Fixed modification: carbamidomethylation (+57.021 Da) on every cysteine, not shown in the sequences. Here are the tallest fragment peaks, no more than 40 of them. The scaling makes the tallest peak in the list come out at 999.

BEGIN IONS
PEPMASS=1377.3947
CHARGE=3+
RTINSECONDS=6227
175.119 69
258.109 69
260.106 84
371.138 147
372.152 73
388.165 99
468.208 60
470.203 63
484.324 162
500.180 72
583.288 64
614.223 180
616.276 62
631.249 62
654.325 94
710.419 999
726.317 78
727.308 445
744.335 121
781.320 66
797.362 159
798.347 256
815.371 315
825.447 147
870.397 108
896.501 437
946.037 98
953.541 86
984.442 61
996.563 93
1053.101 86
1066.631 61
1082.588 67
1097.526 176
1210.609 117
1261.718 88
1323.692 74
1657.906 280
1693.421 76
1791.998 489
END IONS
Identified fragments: [(175.119, "y1 +R"), (484.324, "y4 +PVL"), (710.419, "y6 +PE"), (825.447, "y7 +D"), (953.541, "y8 +K"), (1066.631, "y9 +L"), (1791.998, "y16"), (896.501, "y16(2+)"), (946.037, "y17(2+) +V"), (996.563, "y18(2+) +T"), (1053.101, "y19(2+) +L"), (1657.906, "y30(2+)"), (1693.421, "y31(2+) +A"), (260.106, "b2 +QM"), (388.165, "b3 +Q"), (631.249, "b5 +EN"), (744.335, "b6 +L"), (815.371, "b7 +A"), (371.138, "b3-17"), (500.180, "b4-17"), (614.223, "b5-17"), (726.317, "b6-18"), (727.308, "b6-17"), (797.362, "b7-18"), (798.347, "b7-17"), (258.109, "int QE"), (372.152, "int QEN"), (470.203, "int PWGE"), (583.288, "int PWGEL"), (654.325, "int PWGELA")]
Proposed peptide: QMQENLAPWGELATDNIILTVPTTNLQALKDPEPVLR as its M+1 isotope (0.90)
Bonds covered: 15 of 36
From protein: TRPM8 channel-associated factor 2 (TCAF2, A6NFQ2)
Protein positions: 653-689
Organism: Homo sapiens
Measured neutral mass: 4129.162 Da (M+1 peak)
Order not shown by the fragments: Q1-M2, E4-N5, P8-I18, P22-A28, P32-E33, P34-L36

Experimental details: Taxonomy: Homo sapiens. Sample conditions: material: bladder tissue; method: LC-MS/MS, Q Exactive HF. Cleaved with trypsin. Fragmentation = HCD.